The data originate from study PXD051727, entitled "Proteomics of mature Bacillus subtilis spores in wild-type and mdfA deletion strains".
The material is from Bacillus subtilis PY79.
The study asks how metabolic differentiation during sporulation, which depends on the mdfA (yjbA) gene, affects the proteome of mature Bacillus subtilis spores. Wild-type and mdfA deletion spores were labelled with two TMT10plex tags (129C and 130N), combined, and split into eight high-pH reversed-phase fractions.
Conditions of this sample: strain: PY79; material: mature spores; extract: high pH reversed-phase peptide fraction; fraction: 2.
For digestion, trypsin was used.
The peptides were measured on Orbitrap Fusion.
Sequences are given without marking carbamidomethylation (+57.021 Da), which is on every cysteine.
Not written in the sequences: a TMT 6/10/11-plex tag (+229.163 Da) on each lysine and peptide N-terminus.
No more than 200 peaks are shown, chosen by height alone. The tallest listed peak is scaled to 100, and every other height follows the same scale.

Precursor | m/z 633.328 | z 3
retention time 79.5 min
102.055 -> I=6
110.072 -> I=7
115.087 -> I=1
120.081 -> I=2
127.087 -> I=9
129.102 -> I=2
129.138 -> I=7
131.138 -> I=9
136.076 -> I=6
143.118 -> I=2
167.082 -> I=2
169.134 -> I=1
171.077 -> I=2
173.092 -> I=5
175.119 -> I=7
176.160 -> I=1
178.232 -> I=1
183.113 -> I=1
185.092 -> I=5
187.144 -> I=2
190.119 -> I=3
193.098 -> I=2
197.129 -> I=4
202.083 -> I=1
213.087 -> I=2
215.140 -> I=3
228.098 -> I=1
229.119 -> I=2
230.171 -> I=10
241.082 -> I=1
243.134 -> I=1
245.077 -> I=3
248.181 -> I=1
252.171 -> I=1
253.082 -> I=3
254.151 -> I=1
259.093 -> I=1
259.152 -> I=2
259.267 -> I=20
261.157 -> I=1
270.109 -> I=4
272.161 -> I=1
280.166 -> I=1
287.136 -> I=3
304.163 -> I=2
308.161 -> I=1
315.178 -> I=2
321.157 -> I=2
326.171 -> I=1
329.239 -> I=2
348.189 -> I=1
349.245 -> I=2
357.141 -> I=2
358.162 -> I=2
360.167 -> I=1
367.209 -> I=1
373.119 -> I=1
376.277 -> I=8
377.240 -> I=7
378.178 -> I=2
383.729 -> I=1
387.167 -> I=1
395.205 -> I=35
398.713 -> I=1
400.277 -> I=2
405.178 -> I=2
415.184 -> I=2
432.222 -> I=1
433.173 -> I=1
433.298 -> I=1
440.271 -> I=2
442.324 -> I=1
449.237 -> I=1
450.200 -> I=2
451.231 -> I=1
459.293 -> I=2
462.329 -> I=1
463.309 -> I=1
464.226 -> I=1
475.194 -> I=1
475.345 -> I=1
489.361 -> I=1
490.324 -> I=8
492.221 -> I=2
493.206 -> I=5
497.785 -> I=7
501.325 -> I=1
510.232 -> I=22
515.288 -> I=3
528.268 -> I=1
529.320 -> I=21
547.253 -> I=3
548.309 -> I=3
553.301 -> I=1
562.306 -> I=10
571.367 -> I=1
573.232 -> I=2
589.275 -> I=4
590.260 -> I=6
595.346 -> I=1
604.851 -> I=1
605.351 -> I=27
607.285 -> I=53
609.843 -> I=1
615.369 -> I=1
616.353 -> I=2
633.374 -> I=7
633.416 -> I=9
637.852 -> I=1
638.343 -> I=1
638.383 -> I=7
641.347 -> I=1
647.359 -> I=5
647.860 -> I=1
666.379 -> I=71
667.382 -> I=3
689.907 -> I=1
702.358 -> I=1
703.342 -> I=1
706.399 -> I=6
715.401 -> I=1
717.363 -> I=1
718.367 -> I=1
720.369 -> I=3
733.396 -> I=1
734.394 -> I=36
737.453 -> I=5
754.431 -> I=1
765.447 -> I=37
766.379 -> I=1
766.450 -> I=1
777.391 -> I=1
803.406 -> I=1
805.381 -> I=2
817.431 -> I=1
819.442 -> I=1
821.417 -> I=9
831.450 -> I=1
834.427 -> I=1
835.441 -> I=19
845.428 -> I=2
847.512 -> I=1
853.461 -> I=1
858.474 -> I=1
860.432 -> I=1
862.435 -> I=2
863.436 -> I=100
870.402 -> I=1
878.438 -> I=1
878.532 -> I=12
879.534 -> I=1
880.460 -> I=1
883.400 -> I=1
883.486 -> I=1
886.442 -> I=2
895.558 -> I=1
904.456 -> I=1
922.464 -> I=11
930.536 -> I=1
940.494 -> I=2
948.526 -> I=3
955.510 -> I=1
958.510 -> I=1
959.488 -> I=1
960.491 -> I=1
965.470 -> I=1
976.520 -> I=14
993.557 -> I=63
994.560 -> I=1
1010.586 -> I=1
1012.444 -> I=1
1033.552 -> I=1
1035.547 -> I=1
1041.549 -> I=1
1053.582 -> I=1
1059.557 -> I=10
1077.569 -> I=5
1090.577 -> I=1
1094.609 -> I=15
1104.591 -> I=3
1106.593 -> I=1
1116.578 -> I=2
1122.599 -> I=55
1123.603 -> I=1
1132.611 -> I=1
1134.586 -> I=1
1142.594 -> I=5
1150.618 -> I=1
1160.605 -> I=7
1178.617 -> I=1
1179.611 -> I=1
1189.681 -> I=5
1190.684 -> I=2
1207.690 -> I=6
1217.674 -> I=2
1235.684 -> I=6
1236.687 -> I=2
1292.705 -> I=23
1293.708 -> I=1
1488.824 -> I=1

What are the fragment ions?
- 175.119: y1
- 395.205: y3
- 510.232: y4
- 607.285: y5
- 720.369: y6
- 821.417: y7
- 922.464: y8
- 1035.547: y9
- 377.240: b1
- 490.324: b2
- 605.351: b3
- 734.394: b4
- 863.436: b5
- 976.520: b6
- 1077.569: b7
- 1178.617: b8
- 321.157: y2-NH3
- 378.178: y3-NH3
- 492.221: y4-H2O
- 493.206: y4-NH3
- 590.260: y5-NH3
- 703.342: y6-NH3
- 803.406: y7-H2O
- 904.456: y8-H2O
- 845.428: b5-H2O
- 958.510: b6-H2O
- 1059.557: b7-H2O
- 1160.605: b8-H2O
- 349.245: a1
- 462.329: a2
- 706.399: a4
- 835.441: a5
- 948.526: a6
- 1150.618: a8
- 185.092: int PN[+0.9840]-CO
- 187.144: int IT-CO
- 197.129: int IT-H2O
- 213.087: int PN[+0.9840]
- 215.140: int IT
- 229.119: int ID
- 241.082: int EE-H2O
- 243.134: int EI
- 245.077: int DE
- 259.093: int EE
- 270.109: int PN[+0.9840]G
- 326.171: int LPN[+0.9840]
- 358.162: int IDE
- 433.173: int PN[+0.9840]GY
- 102.055: imm. E
- 120.081: imm. F
- 136.076: imm. Y
- 230.171: cleaved tag
- 129.138: tag reporter
- 131.138: tag reporter
- 1179.611: b8 iso1

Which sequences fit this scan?
FIDEEITTLPN[+0.9840]GYR (high, 99%)

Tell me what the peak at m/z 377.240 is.
You are looking at b1 at m/z 377.240, which corresponds to the first residue (F), charge 1+.

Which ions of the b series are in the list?
b1, b2, b3, b4, b5, b6, b7 and b8.

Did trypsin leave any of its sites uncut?
No site was missed.

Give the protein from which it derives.
Uncharacterized protein YwbC (ywbC, P39586), residues 96 to 109.